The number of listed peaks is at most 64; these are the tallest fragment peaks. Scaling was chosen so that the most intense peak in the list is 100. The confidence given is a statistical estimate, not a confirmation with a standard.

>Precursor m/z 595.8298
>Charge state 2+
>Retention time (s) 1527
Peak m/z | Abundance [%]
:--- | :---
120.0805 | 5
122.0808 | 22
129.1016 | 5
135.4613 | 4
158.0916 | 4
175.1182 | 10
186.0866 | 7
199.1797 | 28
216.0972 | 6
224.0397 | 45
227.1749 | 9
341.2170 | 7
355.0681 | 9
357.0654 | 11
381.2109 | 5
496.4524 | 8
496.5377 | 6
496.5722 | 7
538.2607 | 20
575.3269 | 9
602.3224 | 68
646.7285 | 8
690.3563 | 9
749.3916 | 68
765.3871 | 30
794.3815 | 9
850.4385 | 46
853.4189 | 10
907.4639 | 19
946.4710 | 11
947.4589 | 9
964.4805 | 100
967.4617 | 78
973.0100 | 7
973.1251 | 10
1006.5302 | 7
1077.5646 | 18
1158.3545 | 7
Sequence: ILNTFGVEAAR - 0.99
Modifications: none | Precursor mass error: -0.4 ppm | Explained intensity: 52% | Bonds covered: 6 of 10 | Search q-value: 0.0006 | Protein match: DNA-directed RNA polymerase subunit (SS50377_13671, V6LNV7) | Protein positions: 1507-1517 | Species: Spironucleus salmonicida | Measured neutral mass: 1189.645 Da
Peak identities: 964.4805 (y9), 602.3224 (y6), 749.3916 (y7), 850.4385 (y8), 199.1797 (a2), 1077.5646 (y10), 946.4710 (y9-H2O), 175.1182 (y1), 947.4589 (y9-NH3), 227.1749 (b2), 341.2170 (b3), 216.0972 (int. NT), 120.0805 (imm F), 158.0916 (y1-NH3)

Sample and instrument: The sample is from Spironucleus salmonicida. Conditions of this sample: extract: native anti-HA co-immunoprecipitation eluate. Protease for the digest: trypsin. Spectrometer: Orbitrap Fusion Lumos.